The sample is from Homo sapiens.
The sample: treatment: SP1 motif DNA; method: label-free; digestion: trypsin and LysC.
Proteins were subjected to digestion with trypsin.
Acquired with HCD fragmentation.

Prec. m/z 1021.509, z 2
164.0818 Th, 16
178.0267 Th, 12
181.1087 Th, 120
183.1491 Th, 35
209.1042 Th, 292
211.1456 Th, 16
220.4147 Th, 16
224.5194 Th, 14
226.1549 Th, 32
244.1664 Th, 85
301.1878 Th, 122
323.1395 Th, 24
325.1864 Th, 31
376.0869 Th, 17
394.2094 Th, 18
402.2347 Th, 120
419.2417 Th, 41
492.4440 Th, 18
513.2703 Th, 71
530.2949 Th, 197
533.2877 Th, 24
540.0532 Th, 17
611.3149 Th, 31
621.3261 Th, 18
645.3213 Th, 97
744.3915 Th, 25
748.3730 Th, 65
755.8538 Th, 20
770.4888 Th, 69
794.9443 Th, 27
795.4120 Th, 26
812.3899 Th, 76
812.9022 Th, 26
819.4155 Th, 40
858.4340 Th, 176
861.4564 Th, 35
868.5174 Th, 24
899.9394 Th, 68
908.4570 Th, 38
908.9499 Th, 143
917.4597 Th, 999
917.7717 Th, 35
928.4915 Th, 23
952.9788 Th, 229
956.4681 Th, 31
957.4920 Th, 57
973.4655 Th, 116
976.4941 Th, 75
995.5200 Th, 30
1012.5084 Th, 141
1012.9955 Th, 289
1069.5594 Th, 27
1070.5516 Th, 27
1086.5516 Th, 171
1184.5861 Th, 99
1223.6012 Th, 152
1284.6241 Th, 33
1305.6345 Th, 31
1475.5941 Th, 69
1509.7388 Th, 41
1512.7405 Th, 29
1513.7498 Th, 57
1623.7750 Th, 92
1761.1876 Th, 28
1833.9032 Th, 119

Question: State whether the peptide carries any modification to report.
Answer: None.

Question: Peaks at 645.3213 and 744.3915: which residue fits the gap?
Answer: That is a gap of 99.0702, so it matches valine (V) (residue mass 99.0684).

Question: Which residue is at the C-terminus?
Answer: Lysine, i.e. K.

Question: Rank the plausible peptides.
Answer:
- HAPINSAQHLDNVDQTGPK | near certain, 99%

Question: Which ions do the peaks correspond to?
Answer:
mz,ion
181.1087,a2
183.1491,int. PI-CO
209.1042,b2
211.1456,int. PI
226.1549,y2-H2O
244.1664,y2
301.1878,y3
325.1864,int. PIN
402.2347,y4
419.2417,b4
513.2703,y5-NH3
530.2949,y5
533.2877,b5
611.3149,int. PINSAQ
645.3213,y6
744.3915,y7
812.3899,y15^2
819.4155,b8
858.4340,y8
899.9394,b17^2
908.4570,y17-H2O^2
908.9499,y17-NH3^2
917.4597,y17^2
952.9788,y18^2
956.4681,b9
973.4655,y9
1012.5084,precursor-H2O^2
1012.9955,precursor-NH3^2
1069.5594,b10
1086.5516,y10
1184.5861,b11
1223.6012,y11
1509.7388,y14
1512.7405,b14
1623.7750,y15
1833.9032,y17